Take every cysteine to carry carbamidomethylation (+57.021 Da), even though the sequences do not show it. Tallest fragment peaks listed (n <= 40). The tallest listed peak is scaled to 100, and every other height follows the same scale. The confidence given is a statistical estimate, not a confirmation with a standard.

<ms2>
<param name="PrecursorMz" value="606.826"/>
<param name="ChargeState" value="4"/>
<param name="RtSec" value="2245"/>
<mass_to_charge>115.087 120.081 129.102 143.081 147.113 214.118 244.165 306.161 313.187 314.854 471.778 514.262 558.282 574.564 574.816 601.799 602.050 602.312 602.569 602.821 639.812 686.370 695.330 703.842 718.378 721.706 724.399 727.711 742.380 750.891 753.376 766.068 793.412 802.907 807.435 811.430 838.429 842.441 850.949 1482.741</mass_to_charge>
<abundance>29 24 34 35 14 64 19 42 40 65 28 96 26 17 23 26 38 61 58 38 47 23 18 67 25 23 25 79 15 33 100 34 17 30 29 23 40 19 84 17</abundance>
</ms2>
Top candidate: EREVPISLEVSQDRRAEVSPK
Chance of being right: 0.90
Lower-ranked matches: n/a
Molecular formula: C102H174N32O36
Calculated mass: 2423.2769 Da
Intensity explained: 55%
Bond coverage: 10 of 20
Protein: Synemin (SYNM, O15061)
Position in protein: 574-594
Residues whose order the peaks leave open: R2-V4, V10-D13, R14-S19
Assignments: 514.262 is b4+ | 850.949 is y15++ | 727.711 is b19+++ | 314.854 is y8+++ | 602.569 is p-NH3++++ | 306.161 is b5++ | 313.187 is y3-H2O+ | 602.821 is p-NH3++++ iso1 | 129.102 is y1-H2O+ | 750.891 is y13++ | 807.435 is y14++ | 471.778 is y8++ | 724.399 is b6+ | 574.816 is y20++++ iso1 | 686.370 is y12++ | 811.430 is b7+ | 842.441 is y15-NH3++ | 244.165 is y2+ | 574.564 is y20++++ | 1482.741 is b13+ | 793.412 is b7-H2O+ | 742.380 is y13-NH3++ | 147.113 is y1+

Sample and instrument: The sample was prepared from Homo sapiens. Conditions of this sample: run type: fraction series; material: ureter tissue; clinical group: healthy; extract: whole tissue protein extract, OFFGel isoelectric focusing prefractionation, tryptic digest; method: Q Exactive, 120 min reversed-phase gradient, DDA; fraction: OFFGel fraction 3. The protease used was trypsin. Spectra were acquired by HCD fragmentation.